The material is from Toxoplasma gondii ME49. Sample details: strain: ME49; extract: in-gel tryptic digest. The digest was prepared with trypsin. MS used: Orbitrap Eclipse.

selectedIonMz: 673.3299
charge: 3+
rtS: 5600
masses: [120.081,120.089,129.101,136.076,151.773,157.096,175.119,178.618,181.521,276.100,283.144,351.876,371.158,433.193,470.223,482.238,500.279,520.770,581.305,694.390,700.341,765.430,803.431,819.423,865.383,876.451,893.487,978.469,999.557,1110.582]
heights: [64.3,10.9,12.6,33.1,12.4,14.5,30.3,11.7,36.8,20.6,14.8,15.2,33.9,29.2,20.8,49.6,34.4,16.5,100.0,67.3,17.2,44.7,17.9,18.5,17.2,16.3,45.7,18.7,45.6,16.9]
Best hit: SPDAVTFM[+15.9949]LM[+15.9949]QAIVGSYR
Match confidence: 99%
Next best: nothing close
Mods: oxidation on M8 and oxidation on M10
Molecular formula: C88H140N22O28S2
Precursor error: +1.5 ppm
Matched intensity: 69%
Protein match: Peptidase M16 family potein, putative (TGME49_236210, A0A125YS93)
Protein's organism: Toxoplasma gondii
Residues the ladder does not order: S1-A4, T6-M8, G15-Y17
Assigned peaks: 120.081 (imm(F)), 136.076 (imm(Y)), 157.096 (a2), 175.119 (y1), 276.100 (internal M[+15.9949]Q), 371.158 (b4), 470.223 (b5), 482.238 (y4), 520.770 (y9²⁺), 581.305 (y5), 694.390 (y6), 700.341 (b7-H2O), 765.430 (y7), 865.383 (b8), 876.451 (y8-NH3), 893.487 (y8), 978.469 (b9)